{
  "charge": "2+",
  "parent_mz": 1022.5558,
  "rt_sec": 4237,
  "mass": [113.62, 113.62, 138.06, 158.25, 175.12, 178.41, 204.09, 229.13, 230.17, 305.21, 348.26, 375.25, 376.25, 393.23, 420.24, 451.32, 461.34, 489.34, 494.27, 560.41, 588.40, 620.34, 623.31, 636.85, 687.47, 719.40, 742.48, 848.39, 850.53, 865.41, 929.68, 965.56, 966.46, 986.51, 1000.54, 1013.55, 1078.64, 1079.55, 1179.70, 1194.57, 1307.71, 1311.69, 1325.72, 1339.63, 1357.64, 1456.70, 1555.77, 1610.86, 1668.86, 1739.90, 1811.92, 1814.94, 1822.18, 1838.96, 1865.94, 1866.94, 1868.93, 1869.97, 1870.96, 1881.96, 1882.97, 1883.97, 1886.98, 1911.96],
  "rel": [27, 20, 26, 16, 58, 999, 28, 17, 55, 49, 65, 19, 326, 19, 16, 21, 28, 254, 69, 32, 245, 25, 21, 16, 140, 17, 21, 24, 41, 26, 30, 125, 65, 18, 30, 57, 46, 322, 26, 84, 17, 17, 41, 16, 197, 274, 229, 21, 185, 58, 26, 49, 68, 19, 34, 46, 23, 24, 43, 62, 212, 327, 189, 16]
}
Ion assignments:
mz,ion
175.12,y1 +R
393.23,y3 +FA
494.27,y4 +T
623.31,y5 +E
865.41,y7 +NQ
966.46,y8 +T
1079.55,y9 +I
1194.57,y10 +D
1357.64,y11 +Y
1456.70,y12 +V
1555.77,y13 +V
1668.86,y14 +I
376.25,b1 +(+304.21)-A
489.34,b2 +I
588.40,b3 +V
687.47,b4 +V
850.53,b5 +Y
965.56,b6 +D
1078.64,b7 +I
1179.70,b8 +T
229.13,y2-NH3
848.39,y7-NH3
1339.63,y11-H2O
348.26,a1
461.34,a2
560.41,a3
1013.55,precursor-H2O++
305.21,whole tag
Putative peptide: (+304.21)-AIVVYDITNQETFAR
Confidence: 0.99
Calculated monoisotopic mass: 2043.0961 Da
Mass error: +0.4 ppm
Share of listed intensity explained: 53%
Bond coverage: 12 of 14
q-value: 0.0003
From protein: Ras-related protein Rab-5B (RAB5B, P61020)
Protein positions: 96-110
Taxon: Homo sapiens
Order taken from the database: N9-Q10, F13-A14

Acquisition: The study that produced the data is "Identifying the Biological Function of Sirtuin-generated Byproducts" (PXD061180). Source species: Homo sapiens. Recorded for this sample: strain: HCT116; material: cell lysate; extract: soluble fraction after 48-58 °C heat gradient; multiplexed treatments: water control, O-acetyl-ADP-ribose, ADP-ribose, nicotinamide, NAD, AMP (1 mM each). Protein cleavage by trypsin. Fragment spectra were generated by HCD and measured on Orbitrap Fusion Lumos.